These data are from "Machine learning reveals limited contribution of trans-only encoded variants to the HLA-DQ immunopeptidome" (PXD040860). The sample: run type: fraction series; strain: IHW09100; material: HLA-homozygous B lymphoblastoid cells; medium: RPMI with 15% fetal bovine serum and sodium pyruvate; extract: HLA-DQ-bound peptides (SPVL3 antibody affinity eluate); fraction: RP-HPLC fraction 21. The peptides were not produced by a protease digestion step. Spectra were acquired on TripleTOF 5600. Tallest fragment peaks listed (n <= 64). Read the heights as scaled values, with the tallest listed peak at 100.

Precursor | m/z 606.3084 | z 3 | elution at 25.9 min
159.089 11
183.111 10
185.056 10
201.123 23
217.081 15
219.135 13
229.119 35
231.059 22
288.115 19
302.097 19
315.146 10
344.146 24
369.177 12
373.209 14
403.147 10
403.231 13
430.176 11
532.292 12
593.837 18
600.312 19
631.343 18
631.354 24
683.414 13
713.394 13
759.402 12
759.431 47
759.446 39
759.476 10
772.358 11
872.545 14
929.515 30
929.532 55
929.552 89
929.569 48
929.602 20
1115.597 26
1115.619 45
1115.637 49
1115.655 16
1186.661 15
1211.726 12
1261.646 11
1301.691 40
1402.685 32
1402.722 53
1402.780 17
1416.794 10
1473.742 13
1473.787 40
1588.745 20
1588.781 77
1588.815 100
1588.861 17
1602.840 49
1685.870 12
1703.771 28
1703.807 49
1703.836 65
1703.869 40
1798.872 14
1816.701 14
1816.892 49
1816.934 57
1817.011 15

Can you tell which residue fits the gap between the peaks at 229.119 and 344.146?
They sit 115.027 apart, and that matches aspartate (D) (residue mass 115.027).

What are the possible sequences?
LDDATDAWGIKVERVE
Probability correct: 0.99

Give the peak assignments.
403.231 is y3; 631.343 is y5; 759.431 is y6; 872.545 is y7; 929.532 is y8; 1115.619 is y9; 1186.661 is y10; 593.837 is y10++; 1301.691 is y11; 1402.722 is y12; 1473.787 is y13; 1588.781 is y14; 1703.836 is y15; 229.119 is b2; 344.146 is b3; 201.123 is a2; 600.312 is parent-H2O+++; 1816.892 is parent; 288.115 is int DAT; 302.097 is int DDA; 315.146 is int AWG; 403.147 is int DDAT; 430.176 is int DAWG; 159.089 is W immonium

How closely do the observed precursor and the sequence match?
The mass error is +1.7 ppm, as the calculated m/z is 606.3074.

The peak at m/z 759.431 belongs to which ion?
m/z 759.431 represents y6, namely the last 6 residues (KVERVE), charge 1+.

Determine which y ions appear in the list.
y3, y5, y6, y7, y8, y9, y10, y11, y12, y13, y14 and y15.